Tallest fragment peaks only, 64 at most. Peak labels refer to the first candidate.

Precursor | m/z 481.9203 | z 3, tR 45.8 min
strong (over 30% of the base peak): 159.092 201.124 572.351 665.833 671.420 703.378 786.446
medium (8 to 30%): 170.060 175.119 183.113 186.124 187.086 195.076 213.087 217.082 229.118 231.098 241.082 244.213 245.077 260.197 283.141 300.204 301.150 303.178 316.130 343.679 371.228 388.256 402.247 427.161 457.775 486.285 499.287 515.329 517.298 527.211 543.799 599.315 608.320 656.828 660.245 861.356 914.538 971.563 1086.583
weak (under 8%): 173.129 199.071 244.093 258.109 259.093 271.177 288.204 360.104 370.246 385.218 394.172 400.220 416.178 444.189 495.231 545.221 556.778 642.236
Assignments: 175.119 = y1 | 186.124 = int GK | 201.124 = a2 | 217.082 = int DE-CO | 229.118 = b2 | 245.077 = int DE | 271.177 = y2-NH3 | 288.204 = y2 | 301.150 = int DGK | 360.104 = int DED | 385.218 = y3-NH3 | 400.220 = int GKDV | 402.247 = y3 | 416.178 = int DGKD | 457.775 = y8(2+) | 486.285 = y9(2+) | 515.329 = y4 | 543.799 = y10(2+) | 572.351 = y5 | 599.315 = y11-H2O(2+) | 608.320 = y11(2+) | 656.828 = y12-H2O(2+) | 665.833 = y12(2+) | 671.420 = y6 | 786.446 = y7 | 914.538 = y8 | 971.563 = y9 | 1086.583 = y10
Call: IDEDGKDVGINIR
ID confidence: very strong, 99%
Lower-ranked matches: none found
PTMs: none
Chemical formula: C60H102N18O23
Calculated monoisotopic mass: 1442.7365 Da
Bonds covered: 12 of 12
Observed mass: 1442.739 Da
Order taken from the database: none

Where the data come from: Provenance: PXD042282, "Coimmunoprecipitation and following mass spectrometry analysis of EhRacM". Sample from Entamoeba histolytica HM-1:IMSS. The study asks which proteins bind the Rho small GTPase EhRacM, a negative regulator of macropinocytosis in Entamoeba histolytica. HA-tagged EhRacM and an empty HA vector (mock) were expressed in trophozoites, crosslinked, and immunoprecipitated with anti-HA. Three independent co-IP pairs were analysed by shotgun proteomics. Sample details: strain: HM-1:IMSS; material: trophozoites; genotype: HA-EhRacM overexpression; treatment: DSP crosslinking; medium: BIS medium; extract: anti-HA co-immunoprecipitation eluate. Proteolysis: trypsin. Which instrument? Orbitrap Fusion Lumos.